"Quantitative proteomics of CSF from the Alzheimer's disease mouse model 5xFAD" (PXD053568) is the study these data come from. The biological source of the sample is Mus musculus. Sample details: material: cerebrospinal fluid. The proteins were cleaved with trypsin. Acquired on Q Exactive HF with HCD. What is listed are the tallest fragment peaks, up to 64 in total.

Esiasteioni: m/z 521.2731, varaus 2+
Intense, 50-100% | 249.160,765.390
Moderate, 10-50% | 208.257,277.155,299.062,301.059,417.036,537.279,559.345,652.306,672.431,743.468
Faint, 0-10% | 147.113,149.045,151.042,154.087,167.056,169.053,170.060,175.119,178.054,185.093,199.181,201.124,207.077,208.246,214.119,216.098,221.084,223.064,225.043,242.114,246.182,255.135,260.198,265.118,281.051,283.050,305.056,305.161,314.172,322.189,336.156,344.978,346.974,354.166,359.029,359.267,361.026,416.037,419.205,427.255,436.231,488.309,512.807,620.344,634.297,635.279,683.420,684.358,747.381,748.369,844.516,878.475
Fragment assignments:
mz,ion
175.119,y(1) +R
322.189,y(2) +F
436.231,y(3) +N
537.279,y(4) +T
652.306,y(5) +D
765.390,y(6) +L
878.475,y(7) +I
277.155,b(2) +YI
305.161,y(2)-NH3
419.205,y(3)-NH3
634.297,y(5)-H2O
635.279,y(5)-NH3
747.381,y(6)-H2O
748.369,y(6)-NH3
249.160,a(2)
216.098,TN internal
Interpretation: YILDTNFR (prob. 99%)
PTMs: none; Formula: C48H72N12O14; Error: +2.4 ppm; Cleavages seen: 7 of 7; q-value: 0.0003; Protein match: Complement component C8 beta chain (C8b, Q8BH35); Taxon: Mus musculus; Specificity: one end was not made by the enzyme